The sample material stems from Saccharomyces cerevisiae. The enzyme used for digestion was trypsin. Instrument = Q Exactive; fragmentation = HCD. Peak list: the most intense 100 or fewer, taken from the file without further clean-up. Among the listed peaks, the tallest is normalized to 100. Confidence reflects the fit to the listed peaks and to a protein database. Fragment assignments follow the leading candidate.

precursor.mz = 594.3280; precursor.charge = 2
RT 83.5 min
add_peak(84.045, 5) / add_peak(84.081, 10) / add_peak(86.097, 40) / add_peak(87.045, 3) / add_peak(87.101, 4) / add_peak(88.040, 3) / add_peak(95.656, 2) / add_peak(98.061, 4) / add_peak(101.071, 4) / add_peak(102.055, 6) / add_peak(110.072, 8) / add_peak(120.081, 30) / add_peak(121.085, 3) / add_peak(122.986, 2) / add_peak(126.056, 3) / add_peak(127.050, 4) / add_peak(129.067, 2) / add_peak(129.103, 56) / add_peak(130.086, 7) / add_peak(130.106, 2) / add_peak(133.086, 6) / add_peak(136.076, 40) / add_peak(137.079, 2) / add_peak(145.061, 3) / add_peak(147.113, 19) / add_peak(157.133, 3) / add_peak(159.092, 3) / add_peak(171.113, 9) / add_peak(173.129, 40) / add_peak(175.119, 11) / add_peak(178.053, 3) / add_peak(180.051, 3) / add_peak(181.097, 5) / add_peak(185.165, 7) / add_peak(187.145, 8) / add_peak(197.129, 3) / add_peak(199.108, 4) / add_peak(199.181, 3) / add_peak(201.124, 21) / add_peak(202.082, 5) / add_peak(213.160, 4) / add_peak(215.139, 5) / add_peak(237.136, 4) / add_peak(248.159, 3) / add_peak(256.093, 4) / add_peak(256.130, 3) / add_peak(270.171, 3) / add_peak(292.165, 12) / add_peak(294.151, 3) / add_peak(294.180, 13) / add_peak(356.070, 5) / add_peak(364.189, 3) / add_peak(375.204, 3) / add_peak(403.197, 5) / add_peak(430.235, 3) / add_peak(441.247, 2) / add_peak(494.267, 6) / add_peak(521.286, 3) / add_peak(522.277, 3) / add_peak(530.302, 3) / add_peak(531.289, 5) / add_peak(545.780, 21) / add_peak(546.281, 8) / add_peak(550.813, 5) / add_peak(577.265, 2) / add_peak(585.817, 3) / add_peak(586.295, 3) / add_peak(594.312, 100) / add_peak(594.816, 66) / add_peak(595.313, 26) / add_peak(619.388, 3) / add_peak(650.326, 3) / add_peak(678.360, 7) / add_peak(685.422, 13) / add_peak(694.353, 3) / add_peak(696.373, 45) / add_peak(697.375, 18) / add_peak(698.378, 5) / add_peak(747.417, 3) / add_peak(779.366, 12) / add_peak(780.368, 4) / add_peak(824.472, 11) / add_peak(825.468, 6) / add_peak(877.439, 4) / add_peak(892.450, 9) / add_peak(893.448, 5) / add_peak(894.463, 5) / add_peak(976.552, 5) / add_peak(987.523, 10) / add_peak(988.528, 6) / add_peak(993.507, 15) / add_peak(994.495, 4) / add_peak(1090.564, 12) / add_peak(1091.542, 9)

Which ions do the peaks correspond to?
[(129.103, "y1-H2O"), (696.373, "y6"), (173.129, "a2"), (86.097, "imm L/I"), (136.076, "imm Y"), (120.081, "imm F"), (201.124, "b2"), (147.113, "y1"), (697.375, "y6 isotope"), (294.180, "y2"), (292.165, "int YK"), (824.472, "y7"), (84.081, "imm K-NH3"), (987.523, "y8"), (130.086, "y1-NH3"), (678.360, "y6-H2O"), (494.267, "y8++"), (988.528, "y8 isotope"), (825.468, "y7 isotope"), (550.813, "y9++"), (894.463, "b8"), (403.197, "int PSAF"), (698.378, "y6 2nd isotope"), (877.439, "b8-NH3"), (87.101, "imm L/I isotope"), (256.130, "int PSA"), (364.189, "b3"), (747.417, "b7"), (121.085, "imm F isotope"), (585.817, "precursor-NH3++"), (441.247, "y3"), (130.106, "y1-H2O isotope"), (137.079, "imm Y isotope")]

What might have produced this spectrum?
SLYKPSAFFK
Confidence: 0.99

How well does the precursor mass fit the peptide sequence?
m/z (calc) = 594.3266; error = +2.4 ppm.

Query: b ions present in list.
b2, b3, b7 and b8.